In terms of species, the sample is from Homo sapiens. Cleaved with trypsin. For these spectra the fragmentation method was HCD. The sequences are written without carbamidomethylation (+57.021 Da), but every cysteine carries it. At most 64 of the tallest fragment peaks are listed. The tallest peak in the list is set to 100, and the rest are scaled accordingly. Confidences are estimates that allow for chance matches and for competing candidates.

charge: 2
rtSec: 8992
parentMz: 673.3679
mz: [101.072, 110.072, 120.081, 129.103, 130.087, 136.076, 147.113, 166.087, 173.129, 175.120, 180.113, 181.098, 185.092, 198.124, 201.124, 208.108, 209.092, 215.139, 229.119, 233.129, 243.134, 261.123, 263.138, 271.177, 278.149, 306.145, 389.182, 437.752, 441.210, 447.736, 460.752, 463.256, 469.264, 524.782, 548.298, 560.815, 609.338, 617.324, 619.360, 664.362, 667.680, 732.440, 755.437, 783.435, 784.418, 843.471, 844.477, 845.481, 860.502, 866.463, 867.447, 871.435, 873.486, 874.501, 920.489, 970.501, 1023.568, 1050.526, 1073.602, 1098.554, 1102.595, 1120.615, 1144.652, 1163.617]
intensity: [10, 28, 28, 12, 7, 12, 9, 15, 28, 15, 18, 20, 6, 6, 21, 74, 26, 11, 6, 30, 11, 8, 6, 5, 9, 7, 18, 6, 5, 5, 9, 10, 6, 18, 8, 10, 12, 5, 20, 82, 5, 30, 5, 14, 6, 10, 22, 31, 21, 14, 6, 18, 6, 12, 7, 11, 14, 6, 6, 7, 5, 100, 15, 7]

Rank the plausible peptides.
QPPYQLRPSLF [confident, 99%]

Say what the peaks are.
101.072 = a(1), 120.081 = F immonium, 136.076 = Y immonium, 166.087 = y(1), 173.129 = internal SL-CO, 185.092 = internal PS, 198.124 = a(2), 201.124 = internal SL, 208.108 = b(2)-H2O, 209.092 = b(2)-NH3, 233.129 = internal PY-CO, 261.123 = internal PY, 306.145 = b(3)-NH3, 389.182 = internal PYQ, 463.256 = y(4), 560.815 = y(9)++, 609.338 = y(10)++, 619.360 = y(5), 664.362 = parent-H2O++, 732.440 = y(6), 843.471 = y(7)-NH3, 860.502 = y(7), 866.463 = b(7)-NH3, 1023.568 = y(8), 1050.526 = b(9)-NH3, 1102.595 = y(9)-H2O, 1120.615 = y(9), 1163.617 = b(10)-NH3

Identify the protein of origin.
Synaptopodin (SYNPO, Q8N3V7), residues 806 to 816.

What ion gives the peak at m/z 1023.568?
m/z 1023.568, ion y(8), the last 8 residues (YQLRPSLF), charge 1+.

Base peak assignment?
The identity of the m/z 1120.615 peak is y(9): the last 9 residues (PYQLRPSLF), charge 1+.

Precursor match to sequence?
The error is +1.7 ppm, given a calculated m/z of 673.3668.